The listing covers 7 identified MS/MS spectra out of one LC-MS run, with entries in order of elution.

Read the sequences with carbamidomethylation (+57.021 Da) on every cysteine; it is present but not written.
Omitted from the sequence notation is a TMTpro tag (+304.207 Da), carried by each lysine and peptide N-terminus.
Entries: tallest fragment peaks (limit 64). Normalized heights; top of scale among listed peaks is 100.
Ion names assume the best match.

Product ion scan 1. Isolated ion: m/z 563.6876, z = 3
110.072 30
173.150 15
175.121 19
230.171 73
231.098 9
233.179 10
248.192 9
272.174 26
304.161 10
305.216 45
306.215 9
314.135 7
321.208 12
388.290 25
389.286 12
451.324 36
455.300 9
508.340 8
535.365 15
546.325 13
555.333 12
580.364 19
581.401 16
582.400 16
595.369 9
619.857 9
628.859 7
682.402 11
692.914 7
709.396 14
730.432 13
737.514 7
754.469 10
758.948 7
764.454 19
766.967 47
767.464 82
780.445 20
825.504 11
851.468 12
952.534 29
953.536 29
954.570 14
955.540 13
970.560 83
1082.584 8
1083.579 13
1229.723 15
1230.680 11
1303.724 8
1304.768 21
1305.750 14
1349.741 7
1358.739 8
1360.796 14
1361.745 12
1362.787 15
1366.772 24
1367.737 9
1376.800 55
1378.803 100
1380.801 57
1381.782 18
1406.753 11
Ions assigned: 451.324 y1; 580.364 y2; 709.396 y3; 780.445 y4; 851.468 y5; 952.534 y6; 737.514 b1; 455.300 b3²⁺; 555.333 b5²⁺; 619.857 b6²⁺; 546.325 b5-H2O²⁺; 953.536 y6 isotope
Peptide: KTAAEEK (90%)
Bonds covered: 6 of 6
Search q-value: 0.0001
Neutral mass: 1688.041 Da

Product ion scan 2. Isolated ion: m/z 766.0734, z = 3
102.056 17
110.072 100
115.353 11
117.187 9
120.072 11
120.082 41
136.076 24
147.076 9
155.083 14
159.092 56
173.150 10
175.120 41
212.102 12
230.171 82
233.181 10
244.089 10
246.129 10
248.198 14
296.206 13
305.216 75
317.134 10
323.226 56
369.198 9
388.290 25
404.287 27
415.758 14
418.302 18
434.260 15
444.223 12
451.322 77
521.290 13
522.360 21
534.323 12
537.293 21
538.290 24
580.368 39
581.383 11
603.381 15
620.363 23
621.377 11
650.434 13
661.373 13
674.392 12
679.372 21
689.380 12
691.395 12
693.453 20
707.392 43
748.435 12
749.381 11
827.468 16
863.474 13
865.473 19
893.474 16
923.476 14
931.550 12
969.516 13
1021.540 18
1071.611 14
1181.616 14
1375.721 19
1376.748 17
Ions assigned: 451.322 y1; 580.368 y2; 693.453 y3; 415.758 y4²⁺; 434.260 b1; 521.290 b2; 620.363 b3; 707.392 b4; 893.474 b5; 1021.540 b6; 923.476 y13-NH3²⁺; 689.380 b4-H2O; 865.473 a5; 102.056 E immonium; 110.072 H immonium; 159.092 W immonium; 305.216 tag ion
Peptide: ESVSWQCLGDHLEK (99%)
Bonds covered: 10 of 13
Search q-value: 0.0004
Neutral mass: 2295.198 Da

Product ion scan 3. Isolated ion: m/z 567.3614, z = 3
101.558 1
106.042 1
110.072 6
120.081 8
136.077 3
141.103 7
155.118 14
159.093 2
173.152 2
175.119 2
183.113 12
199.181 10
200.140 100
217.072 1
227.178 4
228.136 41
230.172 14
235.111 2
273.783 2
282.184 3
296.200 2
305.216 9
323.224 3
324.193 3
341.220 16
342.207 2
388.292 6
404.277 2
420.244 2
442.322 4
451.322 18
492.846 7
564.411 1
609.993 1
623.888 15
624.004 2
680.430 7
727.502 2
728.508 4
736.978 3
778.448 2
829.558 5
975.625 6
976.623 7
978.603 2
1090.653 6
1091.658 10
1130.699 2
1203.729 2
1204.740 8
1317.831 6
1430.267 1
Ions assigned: 451.322 y1; 564.411 y2; 404.277 b1; 680.430 b3; 978.603 b6; 136.077 Y immonium; 305.216 tag ion
Peptide: VIYLQGSALK (90%)
Bonds covered: 5 of 9
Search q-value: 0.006
Neutral mass: 1699.062 Da

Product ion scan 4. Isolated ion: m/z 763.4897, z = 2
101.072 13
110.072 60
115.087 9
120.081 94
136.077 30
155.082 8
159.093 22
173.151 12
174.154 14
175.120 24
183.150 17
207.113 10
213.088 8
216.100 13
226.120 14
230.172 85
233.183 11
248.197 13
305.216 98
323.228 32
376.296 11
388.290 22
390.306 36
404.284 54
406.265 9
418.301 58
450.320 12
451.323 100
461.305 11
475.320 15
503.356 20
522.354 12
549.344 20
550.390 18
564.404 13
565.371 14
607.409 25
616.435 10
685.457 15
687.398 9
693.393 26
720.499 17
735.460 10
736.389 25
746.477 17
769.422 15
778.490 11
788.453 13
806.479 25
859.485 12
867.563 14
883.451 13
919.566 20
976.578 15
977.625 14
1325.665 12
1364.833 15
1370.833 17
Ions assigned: 451.323 y1; 550.390 y2; 607.409 y3; 720.499 y4; 977.625 y7; 418.301 b1; 549.344 b2; 693.393 b4; 806.479 b5; 919.566 b6; 976.578 b7; 788.453 b5-H2O; 390.306 a1; 305.216 tag ion
Peptide: LMGSILGVK (99%)
Bonds covered: 7 of 8
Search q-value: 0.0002
Neutral mass: 1524.965 Da

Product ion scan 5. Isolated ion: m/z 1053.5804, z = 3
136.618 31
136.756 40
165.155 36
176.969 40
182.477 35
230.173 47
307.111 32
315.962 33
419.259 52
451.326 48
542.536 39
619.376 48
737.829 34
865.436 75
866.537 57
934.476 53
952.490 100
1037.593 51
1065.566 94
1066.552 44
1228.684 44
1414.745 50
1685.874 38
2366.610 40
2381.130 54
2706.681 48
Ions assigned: 866.537 y8; 1228.684 y11; 1414.745 y13; 1685.874 y16; 419.259 b1; 619.376 b3; 865.436 b5; 952.490 b6; 1065.566 b7; 934.476 b6-H2O
Peptide: NLSMDSLVVPLPSSGESFQPAVTLLPR (90%)
Bonds covered: 9 of 26
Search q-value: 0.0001
Neutral mass: 3157.719 Da

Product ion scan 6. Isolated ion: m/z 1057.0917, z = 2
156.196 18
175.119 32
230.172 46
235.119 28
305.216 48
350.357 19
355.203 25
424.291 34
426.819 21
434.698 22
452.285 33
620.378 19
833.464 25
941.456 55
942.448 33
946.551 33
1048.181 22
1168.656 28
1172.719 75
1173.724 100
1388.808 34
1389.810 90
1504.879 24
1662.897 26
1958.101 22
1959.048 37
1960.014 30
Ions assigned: 175.119 y1; 833.464 y9; 946.551 y10; 1172.719 y12; 452.285 b1; 941.456 b6; 424.291 a1; 305.216 tag ion; 1173.724 y12 isotope
Peptide: FSADTDILLGGLGLFGGR (90%)
Bonds covered: 5 of 17
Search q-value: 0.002
Neutral mass: 2112.169 Da

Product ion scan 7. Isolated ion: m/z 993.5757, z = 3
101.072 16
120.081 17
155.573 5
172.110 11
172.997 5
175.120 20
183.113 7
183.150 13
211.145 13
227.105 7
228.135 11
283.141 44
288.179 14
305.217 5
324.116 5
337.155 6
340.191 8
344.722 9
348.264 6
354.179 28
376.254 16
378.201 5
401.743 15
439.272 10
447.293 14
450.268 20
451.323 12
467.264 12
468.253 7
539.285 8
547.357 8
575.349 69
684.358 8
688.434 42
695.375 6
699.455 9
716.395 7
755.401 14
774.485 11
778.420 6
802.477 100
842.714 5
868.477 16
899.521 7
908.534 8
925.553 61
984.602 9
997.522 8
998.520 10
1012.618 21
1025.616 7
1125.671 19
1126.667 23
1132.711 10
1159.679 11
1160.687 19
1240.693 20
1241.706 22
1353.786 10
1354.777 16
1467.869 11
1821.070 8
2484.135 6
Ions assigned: 175.120 y1; 699.455 y6; 925.553 y8; 1125.671 y10; 1240.693 y11; 1353.786 y12; 376.254 b1; 447.293 b2; 575.349 b3; 688.434 b4; 802.477 b5; 899.521 b6; 1012.618 b7; 1159.679 b8; 908.534 y8-NH3; 547.357 a3; 774.485 a5; 183.150 PL-CO internal; 211.145 PL internal; 227.105 PE internal; 228.135 IN internal; 283.141 PGQ internal; 340.191 PEI internal; 354.179 PGQA internal; 467.264 PGQAL internal; 539.285 PEIQA internal; 101.072 Q immonium; 120.081 F immonium; 305.217 tag ion; 1126.667 y10 isotope; 1241.706 y11 isotope
Peptide: AAQINPLFPGQALLDTVPEIQALVR (99%)
Bonds covered: 14 of 24
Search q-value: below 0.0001
Neutral mass: 2977.705 Da

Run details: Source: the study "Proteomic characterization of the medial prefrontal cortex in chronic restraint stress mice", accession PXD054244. The material is from Mus musculus. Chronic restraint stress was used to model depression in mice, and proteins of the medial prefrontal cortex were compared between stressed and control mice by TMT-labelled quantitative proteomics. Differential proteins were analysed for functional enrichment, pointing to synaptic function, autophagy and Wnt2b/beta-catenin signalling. Recorded for this sample: material: medial prefrontal cortex. Digestion of the proteins employed trypsin. Instrument of acquisition: Orbitrap Fusion Lumos.